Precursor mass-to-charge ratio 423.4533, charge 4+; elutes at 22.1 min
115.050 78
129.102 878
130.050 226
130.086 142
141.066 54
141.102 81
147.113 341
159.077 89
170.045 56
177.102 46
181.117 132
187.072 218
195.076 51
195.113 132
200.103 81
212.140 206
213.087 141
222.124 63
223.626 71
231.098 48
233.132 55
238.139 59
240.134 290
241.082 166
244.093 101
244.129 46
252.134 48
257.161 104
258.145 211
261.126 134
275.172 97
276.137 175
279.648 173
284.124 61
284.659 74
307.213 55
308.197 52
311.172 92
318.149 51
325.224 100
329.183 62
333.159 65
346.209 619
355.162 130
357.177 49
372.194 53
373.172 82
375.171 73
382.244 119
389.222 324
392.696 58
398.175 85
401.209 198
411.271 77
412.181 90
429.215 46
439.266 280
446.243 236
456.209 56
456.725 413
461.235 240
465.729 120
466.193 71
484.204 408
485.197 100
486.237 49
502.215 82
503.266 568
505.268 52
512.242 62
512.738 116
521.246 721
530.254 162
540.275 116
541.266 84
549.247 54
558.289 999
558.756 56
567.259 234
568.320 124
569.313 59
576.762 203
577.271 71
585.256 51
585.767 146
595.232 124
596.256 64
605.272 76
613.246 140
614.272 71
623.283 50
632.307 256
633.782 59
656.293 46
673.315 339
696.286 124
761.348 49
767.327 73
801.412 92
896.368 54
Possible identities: {"KM[Oxidation]LGGEEEKDPDAQK": 0.99}
Mods: oxidation on M2 | Intensity explained: 74% | Bond coverage: 13 of 14 | From protein: Complexin-2 (CPLX2, Q6PUV4) | Position in protein: 18-32 | Taxon: Homo sapiens | Precursor neutral mass: 1689.784 Da | Order not fixed by the main ion series: K1-M2
Peak assignments:
| m/z | ion |
|---|---|
| 115.050 | int. GG |
| 129.102 | y1-H2O |
| 130.086 | y1-NH3 |
| 147.113 | y1 |
| 159.077 | int. GE-CO |
| 187.072 | int. GE |
| 195.113 | b3^2 |
| 200.103 | int. AQ |
| 212.140 | b2-CH4SO |
| 213.087 | int. DP |
| 223.626 | b4^2 |
| 233.132 | int. M[Oxidation]L-CO |
| 244.093 | int. GGE |
| 244.129 | int. KD |
| 252.134 | b5^2 |
| 257.161 | y2-H2O |
| 258.145 | y2-NH3 |
| 261.126 | int. M[Oxidation]L |
| 275.172 | y2 |
| 276.137 | b2 |
| 279.648 | y5^2 |
| 284.124 | int. PDA |
| 318.149 | int. M[Oxidation]LG |
| 325.224 | b3-CH4SO |
| 329.183 | y3-NH3 |
| 346.209 | y3 |
| 355.162 | int. EKD-H2O |
| 357.177 | int. LGGE |
| 372.194 | b3-NH3 |
| 373.172 | int. EKD |
| 375.171 | int. M[Oxidation]LGG |
| 382.244 | b4-CH4SO |
| 389.222 | b3 |
| 392.696 | y7-NH3^2 |
| 401.209 | y7^2 |
| 412.181 | int. PDAQ |
| 429.215 | b4-NH3 |
| 439.266 | b5-CH4SO |
| 446.243 | b4 |
| 456.209 | int. KDPD |
| 456.725 | y8-H2O^2 |
| 461.235 | y4 |
| 465.729 | y8^2 |
| 486.237 | b5-NH3 |
| 502.215 | int. EEKD |
| 503.266 | b5 |
| 521.246 | y9-H2O^2 |
| 530.254 | y9^2 |
| 540.275 | y5-H2O |
| 541.266 | y5-NH3 |
| 558.289 | y5 |
| 567.259 | b10^2 |
| 585.767 | y10-H2O^2 |
| 614.272 | y11-H2O^2 |
| 623.283 | y11^2 |
| 632.307 | b6 |
| 656.293 | y6-NH3 |
| 673.315 | y6 |
| 761.348 | b7 |
| 801.412 | y7 |

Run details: Sample source (organism): Homo sapiens. Which fragmentation method? HCD.